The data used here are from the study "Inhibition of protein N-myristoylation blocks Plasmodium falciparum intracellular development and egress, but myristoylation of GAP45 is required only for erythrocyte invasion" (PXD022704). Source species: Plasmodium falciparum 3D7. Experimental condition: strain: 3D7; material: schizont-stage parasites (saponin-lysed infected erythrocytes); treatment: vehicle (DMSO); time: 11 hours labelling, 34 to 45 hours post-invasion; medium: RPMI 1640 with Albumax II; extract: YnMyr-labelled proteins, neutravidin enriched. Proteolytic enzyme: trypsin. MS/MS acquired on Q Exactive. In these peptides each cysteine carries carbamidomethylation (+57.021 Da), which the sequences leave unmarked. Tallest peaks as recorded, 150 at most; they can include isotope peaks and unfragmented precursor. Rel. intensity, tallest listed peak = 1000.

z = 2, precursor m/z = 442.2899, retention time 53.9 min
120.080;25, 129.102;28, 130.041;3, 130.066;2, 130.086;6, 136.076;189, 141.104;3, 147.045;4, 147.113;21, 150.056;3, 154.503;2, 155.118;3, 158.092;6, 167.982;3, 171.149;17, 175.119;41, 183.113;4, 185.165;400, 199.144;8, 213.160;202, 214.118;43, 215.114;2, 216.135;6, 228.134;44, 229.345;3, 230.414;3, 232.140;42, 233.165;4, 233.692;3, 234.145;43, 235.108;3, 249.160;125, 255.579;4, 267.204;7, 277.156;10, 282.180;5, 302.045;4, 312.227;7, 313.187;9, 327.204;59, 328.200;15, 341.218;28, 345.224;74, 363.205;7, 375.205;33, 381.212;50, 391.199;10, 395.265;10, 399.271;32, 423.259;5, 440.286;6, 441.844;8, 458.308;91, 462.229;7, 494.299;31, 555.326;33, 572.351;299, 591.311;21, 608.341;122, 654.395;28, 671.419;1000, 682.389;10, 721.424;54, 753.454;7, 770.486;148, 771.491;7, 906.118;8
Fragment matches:
- 158.092: y1-NH3
- 171.149: internal VV-CO
- 175.119: y1
- 185.165: a2
- 199.144: internal VV
- 213.160: b2
- 214.118: internal VN
- 215.114: y2-NH3
- 228.134: internal NL
- 232.140: y2
- 312.227: b3
- 313.187: internal VVN
- 327.204: internal VNL
- 328.200: y3-NH3
- 341.218: internal NLL
- 345.224: y3
- 440.286: internal VNLL
- 458.308: y4
- 555.326: y5-NH3
- 572.351: y5
- 654.395: y6-NH3
- 671.419: y6
- 753.454: y7-NH3
- 770.486: y7
- 771.491: y7 iso1
Potential peptides:
1. IVVNLLGR (99%)
Formula: C40H74N12O10 | Calculated mass: 882.5651 Da | Precursor error: +0.2 ppm | Explained intensity: 74% | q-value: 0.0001 | Protein match: 40S ribosomal protein S15A, putative (PF3D7_0316800, O77395) | Taxon: Plasmodium falciparum | Neutral mass: 882.565 Da